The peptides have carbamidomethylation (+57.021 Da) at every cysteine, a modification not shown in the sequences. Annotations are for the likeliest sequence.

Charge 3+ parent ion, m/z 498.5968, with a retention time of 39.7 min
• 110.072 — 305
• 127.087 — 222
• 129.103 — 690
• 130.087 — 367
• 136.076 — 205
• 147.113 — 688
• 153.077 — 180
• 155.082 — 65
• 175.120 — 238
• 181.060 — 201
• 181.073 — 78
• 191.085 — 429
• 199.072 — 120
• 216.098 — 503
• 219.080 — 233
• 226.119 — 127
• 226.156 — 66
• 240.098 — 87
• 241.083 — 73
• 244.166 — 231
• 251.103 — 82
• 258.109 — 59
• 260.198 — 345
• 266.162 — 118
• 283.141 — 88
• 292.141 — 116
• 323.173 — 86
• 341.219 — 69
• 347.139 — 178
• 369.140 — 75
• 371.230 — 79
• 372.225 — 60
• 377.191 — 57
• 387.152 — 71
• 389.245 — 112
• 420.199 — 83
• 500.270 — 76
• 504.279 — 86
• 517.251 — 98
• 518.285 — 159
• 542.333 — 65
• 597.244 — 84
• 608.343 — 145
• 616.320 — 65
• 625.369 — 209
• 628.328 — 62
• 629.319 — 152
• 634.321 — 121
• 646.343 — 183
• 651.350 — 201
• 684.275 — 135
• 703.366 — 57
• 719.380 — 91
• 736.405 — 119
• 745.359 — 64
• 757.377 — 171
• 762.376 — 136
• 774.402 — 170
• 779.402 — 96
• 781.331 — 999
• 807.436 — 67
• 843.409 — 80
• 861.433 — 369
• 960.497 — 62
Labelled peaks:
- 147.11: y1 +K
- 260.20: y2 +L
- 389.25: y3 +E
- 518.29: y4 +E
- 646.34: y5 +Q
- 774.40: y6 +Q
- 861.43: y7 +S
- 960.50: y8 +V
- 181.07: b1 +[Carbamyl]-H
- 129.10: y1-H2O
- 130.09: y1-NH3
- 371.23: y3-H2O
- 500.27: y4-H2O
- 628.33: y5-H2O
- 629.32: y5-NH3
- 757.38: y6-NH3
- 292.14: b2-NH3
- 517.25: b4-NH3
- 616.32: b5-NH3
- 153.08: a1
- 369.14: internal-QEE-H2O
- 387.15: internal-QEE
- 110.07: immonium H
Sequences that fit:
#1 [Carbamyl]-HKPQVSQQEELK | 99%
Precursor error: +3.5 ppm
Observed mass: 1492.769 Da

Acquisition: The sample under study is from Homo sapiens. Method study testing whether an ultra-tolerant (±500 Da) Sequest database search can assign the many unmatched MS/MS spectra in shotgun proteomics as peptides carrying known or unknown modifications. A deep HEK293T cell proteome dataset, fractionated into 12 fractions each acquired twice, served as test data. Sample conditions: strain: HEK293T; material: cells; method: Q Exactive, data-dependent MS/MS. Digested with trypsin. Fragmentation: HCD.